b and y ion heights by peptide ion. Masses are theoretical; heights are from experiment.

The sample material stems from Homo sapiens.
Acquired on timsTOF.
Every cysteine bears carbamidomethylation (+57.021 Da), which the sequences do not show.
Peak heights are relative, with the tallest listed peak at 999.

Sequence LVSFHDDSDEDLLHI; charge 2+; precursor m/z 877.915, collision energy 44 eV
269.161 881 y2
382.245 582 y3
584.319 488 b5
699.346 999 b6
739.398 551 y6
1171.511 165 y10
1373.586 165 b12
1486.670 464 b13

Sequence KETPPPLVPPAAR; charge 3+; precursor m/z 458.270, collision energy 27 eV
256.153 385 y5++
359.193 121 b3
414.246 552 y4
456.245 769 b4
511.299 999 y5
553.298 318 b5
610.367 380 y6
723.451 364 y7
763.435 439 b7
820.504 171 y8
862.503 330 b8

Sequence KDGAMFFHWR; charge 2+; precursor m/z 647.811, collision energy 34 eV
498.257 752 y3
645.326 412 y4
792.394 999 y5
923.435 659 y6
934.424 422 b8
1051.493 649 y8
1166.520 566 y9

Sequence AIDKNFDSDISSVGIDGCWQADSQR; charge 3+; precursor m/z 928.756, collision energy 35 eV
390.210 466 y3
445.709 420 y7++
503.727 282 b9++
505.237 369 y4
525.725 492 y8++
554.235 594 y9++
560.269 410 b10++
576.274 277 y5
611.749 46 y10++
696.802 999 y12++
696.836 241 b13++
725.346 384 b14++
746.336 481 y13++
804.389 205 b7
867.913 394 b17++
890.411 61 y7
891.421 559 b8
947.423 410 y17++
1006.448 154 b9
1050.442 241 y8
1104.997 318 b20++
1107.464 241 y9
1119.532 266 b10
1222.491 61 y10
1392.596 159 y12

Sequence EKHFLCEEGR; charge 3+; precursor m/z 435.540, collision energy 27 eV
325.632 500 y5++
361.183 639 y3
395.204 664 b3
455.708 360 y7++
490.226 799 y4
524.237 300 y8++
542.272 290 b4
588.285 195 y9++
650.256 999 y5
655.356 345 b5
763.340 420 y6
910.409 519 y7

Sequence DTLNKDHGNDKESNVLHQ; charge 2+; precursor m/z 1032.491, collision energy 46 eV
284.135 999 y2
397.219 786 y3
610.331 813 y5
687.331 599 b6
824.390 426 b7
826.405 759 y7
954.500 240 y8